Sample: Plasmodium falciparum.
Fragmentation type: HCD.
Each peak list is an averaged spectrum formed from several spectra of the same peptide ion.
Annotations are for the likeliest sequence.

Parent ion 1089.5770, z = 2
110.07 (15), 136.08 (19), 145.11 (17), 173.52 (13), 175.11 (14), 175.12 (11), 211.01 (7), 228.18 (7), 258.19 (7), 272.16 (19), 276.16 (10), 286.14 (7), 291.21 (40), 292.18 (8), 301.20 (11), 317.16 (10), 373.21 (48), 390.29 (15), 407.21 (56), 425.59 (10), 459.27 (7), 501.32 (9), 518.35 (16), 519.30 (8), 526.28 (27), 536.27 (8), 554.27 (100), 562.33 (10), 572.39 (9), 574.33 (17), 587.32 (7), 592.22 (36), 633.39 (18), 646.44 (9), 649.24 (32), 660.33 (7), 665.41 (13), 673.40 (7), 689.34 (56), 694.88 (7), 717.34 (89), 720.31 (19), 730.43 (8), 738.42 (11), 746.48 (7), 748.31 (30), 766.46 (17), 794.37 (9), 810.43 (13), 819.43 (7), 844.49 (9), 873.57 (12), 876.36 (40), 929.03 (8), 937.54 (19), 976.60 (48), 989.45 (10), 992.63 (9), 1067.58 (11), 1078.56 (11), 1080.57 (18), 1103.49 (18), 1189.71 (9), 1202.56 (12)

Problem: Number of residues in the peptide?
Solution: 17 residues in total.

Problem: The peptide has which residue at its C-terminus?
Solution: That is lysine (K).

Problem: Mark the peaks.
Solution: 291.21 y1 +K(itraq4); 390.29 y2 +V; 518.35 y3 +Q; 665.41 y4 +F; 766.46 y5 +T; 976.60 y7 +PI; 1189.71 y9 +NV; 317.16 b2 +(itraq4)-GD; 592.22 b4 +C(cam)D; 649.24 b5 +G; 748.31 b6 +V; 876.36 b7 +Q; 989.45 b8 +I; 1103.49 b9 +N; 1202.56 b10 +V; 501.32 y3-NH3; 720.31 a6; 1080.57 prec-H2O^2; 459.27 int(PITF); 587.32 int(PITFQ); 145.11 whole tag

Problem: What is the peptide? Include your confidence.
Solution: (itraq4)-GDC(cam)DGVQINVPITFQVK(itraq4) - confident

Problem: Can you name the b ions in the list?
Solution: b2, b4, b5, b6, b7, b8, b9 and b10.

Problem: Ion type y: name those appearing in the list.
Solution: y1, y2, y3, y4, y5, y7 and y9.

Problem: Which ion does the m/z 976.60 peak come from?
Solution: The m/z 976.60 peak is y7, meaning the last 7 residues (PITFQVK), charge 1+.